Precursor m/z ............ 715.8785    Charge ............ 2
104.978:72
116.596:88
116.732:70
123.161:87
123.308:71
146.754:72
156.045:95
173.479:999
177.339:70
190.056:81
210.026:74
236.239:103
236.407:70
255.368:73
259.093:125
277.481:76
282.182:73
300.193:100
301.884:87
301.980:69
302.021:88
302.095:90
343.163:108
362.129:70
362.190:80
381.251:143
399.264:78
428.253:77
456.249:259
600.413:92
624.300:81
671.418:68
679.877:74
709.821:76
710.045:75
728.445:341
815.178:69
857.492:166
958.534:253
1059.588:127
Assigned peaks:
mz,ion
671.42,y7
728.45,y8
857.49,y9
958.53,y10
1059.59,y11
259.09,b2
Top hit: EELTTEGGLVVAGR
Certainty: 0.90
Formula: C60H103N17O23 | Calculated mass: 1429.7413 Da | Precursor mass error: +0.8 ppm | Intensity explained: 22% | Cleavages seen: 6 of 13 | Precursor neutral mass: 1429.742 Da

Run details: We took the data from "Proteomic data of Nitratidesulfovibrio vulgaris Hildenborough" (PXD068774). The sample material stems from Nitratidesulfovibrio vulgaris str. Hildenborough. Sample conditions: strain: Hildenborough DSM 644; material: whole cell pellet; treatment: no sulfamethoxazole; dose: 0 µM; medium: hydrogen, acetate, sulfate; time: day 31, late stationary phase; extract: tryptic digest of crude extract. Digested with trypsin. The peptide ions were fragmented by HCD; the mass spectrometer was Orbitrap Fusion.